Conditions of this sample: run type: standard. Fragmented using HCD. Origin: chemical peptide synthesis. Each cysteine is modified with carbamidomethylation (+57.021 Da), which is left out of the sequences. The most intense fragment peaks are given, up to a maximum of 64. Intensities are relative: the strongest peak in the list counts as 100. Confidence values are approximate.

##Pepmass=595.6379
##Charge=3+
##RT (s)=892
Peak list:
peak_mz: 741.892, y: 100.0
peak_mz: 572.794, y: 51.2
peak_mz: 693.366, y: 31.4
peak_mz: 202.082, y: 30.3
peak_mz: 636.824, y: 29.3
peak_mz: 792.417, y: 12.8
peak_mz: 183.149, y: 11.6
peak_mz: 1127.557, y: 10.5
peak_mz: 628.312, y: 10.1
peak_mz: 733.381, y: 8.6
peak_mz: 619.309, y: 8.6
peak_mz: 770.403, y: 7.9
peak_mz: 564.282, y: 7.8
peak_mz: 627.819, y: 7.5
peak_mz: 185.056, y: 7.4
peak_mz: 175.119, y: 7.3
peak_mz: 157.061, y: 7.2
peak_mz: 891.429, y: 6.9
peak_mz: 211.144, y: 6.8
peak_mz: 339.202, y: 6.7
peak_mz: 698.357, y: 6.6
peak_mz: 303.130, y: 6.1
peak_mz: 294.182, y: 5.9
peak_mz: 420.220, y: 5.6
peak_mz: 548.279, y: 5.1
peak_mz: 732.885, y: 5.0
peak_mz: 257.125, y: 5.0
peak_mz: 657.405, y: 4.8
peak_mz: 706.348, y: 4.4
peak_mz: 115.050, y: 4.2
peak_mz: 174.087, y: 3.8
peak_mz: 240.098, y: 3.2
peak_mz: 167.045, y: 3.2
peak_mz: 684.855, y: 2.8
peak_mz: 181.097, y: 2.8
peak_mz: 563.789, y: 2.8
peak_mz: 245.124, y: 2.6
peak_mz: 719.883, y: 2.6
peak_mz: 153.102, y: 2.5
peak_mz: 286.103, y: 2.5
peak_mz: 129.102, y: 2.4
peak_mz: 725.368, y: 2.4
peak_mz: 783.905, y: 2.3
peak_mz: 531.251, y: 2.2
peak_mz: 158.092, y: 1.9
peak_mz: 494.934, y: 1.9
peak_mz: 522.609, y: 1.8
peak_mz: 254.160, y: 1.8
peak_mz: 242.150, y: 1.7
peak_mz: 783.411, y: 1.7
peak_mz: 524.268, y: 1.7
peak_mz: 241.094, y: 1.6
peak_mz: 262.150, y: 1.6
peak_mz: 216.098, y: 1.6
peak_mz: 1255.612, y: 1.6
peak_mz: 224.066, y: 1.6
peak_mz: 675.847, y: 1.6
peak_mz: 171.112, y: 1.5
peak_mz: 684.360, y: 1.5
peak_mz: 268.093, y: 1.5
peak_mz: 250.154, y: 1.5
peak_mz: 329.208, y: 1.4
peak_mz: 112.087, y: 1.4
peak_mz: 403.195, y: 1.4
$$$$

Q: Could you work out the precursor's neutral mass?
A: 1783.892 Da, found by subtracting 1.00728 from the m/z and multiplying the difference by 3.

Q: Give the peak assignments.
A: 175.119 = y1, 262.150 = y2, 420.220 = y4, 548.279 = y5, 706.348 = y7, 891.429 = y9, 524.268 = y10++, 572.794 = y11++, 636.824 = y12++, 693.366 = y13++, 741.892 = y14++, 494.934 = y14+++, 792.417 = y15++, 202.082 = b2, 303.130 = b3, 158.092 = y1-NH3, 245.124 = y2-NH3, 403.195 = y4-NH3, 531.251 = y5-NH3, 1127.557 = y11-NH3, 563.789 = y11-H2O++, 564.282 = y11-NH3++, 1255.612 = y12-NH3, 627.819 = y12-H2O++, 628.312 = y12-NH3++, 684.360 = y13-H2O++, 684.855 = y13-NH3++, 732.885 = y14-H2O++, 733.381 = y14-NH3++, 783.411 = y15-H2O++, 783.905 = y15-NH3++, 185.056 = b2-NH3, 286.103 = b3-NH3, 174.087 = a2, 183.149 = internal-PL-CO, 211.144 = internal-PL, 216.098 = internal-NT, 242.150 = internal-LQ, 254.160 = internal-PR, 257.125 = internal-AQG, 339.202 = internal-PLQ, 112.087 = imm R-NH3

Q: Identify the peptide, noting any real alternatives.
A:
1) SNTPLQPRGQSAQGTSR - 99%